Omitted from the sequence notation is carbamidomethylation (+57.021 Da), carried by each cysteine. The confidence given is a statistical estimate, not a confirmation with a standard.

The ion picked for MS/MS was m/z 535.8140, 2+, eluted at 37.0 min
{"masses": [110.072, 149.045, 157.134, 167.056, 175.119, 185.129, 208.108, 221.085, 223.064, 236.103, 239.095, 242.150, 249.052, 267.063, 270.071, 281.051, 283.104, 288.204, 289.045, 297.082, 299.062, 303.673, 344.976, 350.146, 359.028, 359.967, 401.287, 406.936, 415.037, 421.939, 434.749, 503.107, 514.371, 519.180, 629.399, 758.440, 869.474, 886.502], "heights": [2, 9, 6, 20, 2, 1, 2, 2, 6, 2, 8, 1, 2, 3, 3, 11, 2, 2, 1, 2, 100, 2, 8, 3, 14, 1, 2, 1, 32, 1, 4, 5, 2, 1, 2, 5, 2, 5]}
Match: ALQEDILLR
Reliability: good
Other possibilities: none
Modified residues: none; Formula: C47H83N13O15; Calculated mass: 1069.6132 Da; Explained intensity: 12%; Bonds covered: 7 of 8; From protein: Dystonin (Dst, Q91ZU6); Taxon: Mus musculus; Measured neutral mass: 1069.613 Da; Stretches of unproven order: A1-L2
Marked peaks: 157.134 = a2, 175.119 = y1, 185.129 = b2, 288.204 = y2, 401.287 = y3, 434.749 = y7-H2O++, 514.371 = y4, 629.399 = y5, 758.440 = y6, 869.474 = y7-NH3, 886.502 = y7

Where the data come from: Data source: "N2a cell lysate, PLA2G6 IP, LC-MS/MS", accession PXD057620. Sample organism: Mus musculus. Experimental condition: strain: N2a; material: cell lysate; treatment: PLA2G6 antibody pull-down; medium: DMEM with 10% fetal bovine serum; extract: co-immunoprecipitation, in-gel trypsin digest. Digested with trypsin. Peptides were fragmented with HCD and the spectra were recorded on Q Exactive.